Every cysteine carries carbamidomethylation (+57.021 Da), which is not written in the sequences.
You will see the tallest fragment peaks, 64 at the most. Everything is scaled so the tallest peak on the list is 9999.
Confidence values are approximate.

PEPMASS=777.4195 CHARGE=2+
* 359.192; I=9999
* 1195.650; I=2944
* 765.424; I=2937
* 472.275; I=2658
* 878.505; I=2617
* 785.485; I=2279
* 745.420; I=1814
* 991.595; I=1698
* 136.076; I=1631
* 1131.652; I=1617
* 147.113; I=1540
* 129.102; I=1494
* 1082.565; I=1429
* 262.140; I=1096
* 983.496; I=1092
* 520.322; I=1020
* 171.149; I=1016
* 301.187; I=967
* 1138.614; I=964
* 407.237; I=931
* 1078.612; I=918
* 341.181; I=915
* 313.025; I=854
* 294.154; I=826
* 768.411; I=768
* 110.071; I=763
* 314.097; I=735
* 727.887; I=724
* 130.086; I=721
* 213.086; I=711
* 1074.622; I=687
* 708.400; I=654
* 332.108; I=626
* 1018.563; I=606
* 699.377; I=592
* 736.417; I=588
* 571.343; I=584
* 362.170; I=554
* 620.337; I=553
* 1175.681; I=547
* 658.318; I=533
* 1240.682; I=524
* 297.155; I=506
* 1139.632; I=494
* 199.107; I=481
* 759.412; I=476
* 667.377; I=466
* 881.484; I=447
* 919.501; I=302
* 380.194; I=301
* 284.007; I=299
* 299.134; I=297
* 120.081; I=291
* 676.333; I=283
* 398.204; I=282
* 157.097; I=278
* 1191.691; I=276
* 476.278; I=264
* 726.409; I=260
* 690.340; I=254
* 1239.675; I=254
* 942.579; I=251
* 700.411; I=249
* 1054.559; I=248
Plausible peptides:
1. VGGTTM(ox)IIGHVLPDK, probability 99%
Mods: oxidation on M6; Theoretical neutral mass: 1552.8283 Da; Error: -2.5 ppm; Bond coverage: 12 of 14; Source protein: Dihydropyrimidinase-related protein 5 (DPYSL5, Q9BPU6); Location: 91-105; Precursor neutral mass: 1552.824 Da; Stretches of unproven order: G3-T4, T5-M6
Fragment annotation:
  147.113 y1
  262.140 y2
  359.192 y3
  472.275 y4
  571.343 y5
  708.400 y6
  765.424 y7
  878.505 y8
  991.595 y9
  1239.675 y11
  620.337 y11++
  699.377 y13++
  727.887 y14++
  157.097 b2
  676.333 b7
  983.496 b10
  1082.565 b11
  1195.650 b12
  130.086 y1-NH3
  341.181 y3-H2O
  1074.622 y10-CH4SO
  1175.681 y11-CH4SO
  667.377 y13-CH4SO++
  297.155 b4-H2O
  398.204 b5-H2O
  658.318 b7-H2O
  919.501 b10-CH4SO
  1018.563 b11-CH4SO
  1131.652 b12-CH4SO
  129.102 a2
  745.420 precursor-CH4SO++
  768.411 precursor-H2O++
  213.086 internal-PD
  294.154 internal-GHV
  407.237 internal-IGHV
  110.071 Imm-H

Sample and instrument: The material is from Homo sapiens. MS/MS fragmentation: HCD.